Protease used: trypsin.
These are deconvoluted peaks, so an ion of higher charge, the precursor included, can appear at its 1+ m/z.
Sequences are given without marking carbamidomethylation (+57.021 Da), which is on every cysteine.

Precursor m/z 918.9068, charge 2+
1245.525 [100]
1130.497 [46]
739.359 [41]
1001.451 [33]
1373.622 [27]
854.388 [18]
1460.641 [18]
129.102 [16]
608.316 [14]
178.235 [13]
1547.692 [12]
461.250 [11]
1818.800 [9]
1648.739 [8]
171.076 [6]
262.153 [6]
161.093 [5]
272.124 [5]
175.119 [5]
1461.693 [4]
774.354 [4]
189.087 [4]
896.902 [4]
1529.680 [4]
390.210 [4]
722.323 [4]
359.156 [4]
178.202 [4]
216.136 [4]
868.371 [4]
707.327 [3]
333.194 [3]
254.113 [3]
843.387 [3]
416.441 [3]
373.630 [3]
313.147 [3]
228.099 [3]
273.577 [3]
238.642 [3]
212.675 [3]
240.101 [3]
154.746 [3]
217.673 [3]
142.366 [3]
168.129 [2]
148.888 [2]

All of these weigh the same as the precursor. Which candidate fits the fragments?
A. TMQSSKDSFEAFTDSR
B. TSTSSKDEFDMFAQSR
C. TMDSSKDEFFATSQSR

Candidate B. b and y ions with a match: 4 for A, 17 for B and 4 for C.

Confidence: almost certain
Peak identities: y10 (1245.525), y9 (1130.497), y6 (739.359), y8 (1001.451), y11 (1373.622), y7 (854.388), y12 (1460.641), y5 (608.316), y13 (1547.692), y4 (461.250), y14 (1648.739), b2-H2O (171.076), y2 (262.153), a2 (161.093), b3-H2O (272.124), y1 (175.119), y13 2+ (774.354), b2 (189.087), y13-H2O (1529.680), y3 (390.210), y6-NH3 (722.323), b4-H2O (359.156), int SK (216.136), b7 (707.327)